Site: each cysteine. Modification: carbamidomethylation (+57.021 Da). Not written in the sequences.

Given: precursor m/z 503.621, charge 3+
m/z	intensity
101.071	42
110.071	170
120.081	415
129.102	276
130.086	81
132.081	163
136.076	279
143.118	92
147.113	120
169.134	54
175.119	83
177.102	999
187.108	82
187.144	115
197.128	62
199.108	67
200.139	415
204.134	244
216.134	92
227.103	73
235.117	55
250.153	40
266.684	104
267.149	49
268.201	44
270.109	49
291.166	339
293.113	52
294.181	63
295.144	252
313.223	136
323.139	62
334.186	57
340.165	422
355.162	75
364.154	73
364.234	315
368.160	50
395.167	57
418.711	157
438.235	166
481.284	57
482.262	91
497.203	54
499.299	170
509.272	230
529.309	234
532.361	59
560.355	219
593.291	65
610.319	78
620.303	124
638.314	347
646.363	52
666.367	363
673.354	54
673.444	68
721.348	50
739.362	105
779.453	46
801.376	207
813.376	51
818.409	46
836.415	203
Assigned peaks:
mz,ion
147.113,y1 +K
294.181,y2 +F
482.262,y4 +ST
610.319,y5 +Q
739.362,y6 +E
836.415,y7 +P
418.711,y7++
364.234,b3 +LLH
560.355,b5 +PV
673.444,b6 +I
129.102,y1-H2O
130.086,y1-NH3
593.291,y5-NH3
721.348,y6-H2O
818.409,y7-H2O
673.354,b12-NH3++
532.361,a5
334.186,internal HPV
355.162,internal PEQ
101.071,imm(Q)
110.071,imm(H)
120.081,imm(F)
Possible peptides:
#1 LLHPVIPEQSTFK | 99%
Modifications: none; Calculated mass: 1507.8399 Da; Intensity explained: 30%; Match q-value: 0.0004; Species: Equus caballus; Order not shown by the fragments: L1-H3, P4-V5, S10-T11

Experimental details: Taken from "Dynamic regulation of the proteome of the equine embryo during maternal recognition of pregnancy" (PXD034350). organism=Equus caballus. Sample details: material: embryo (conceptus). The peptides come from proteins digested with trypsin. Instrument used: Q Exactive HF. Fragmentation used: HCD.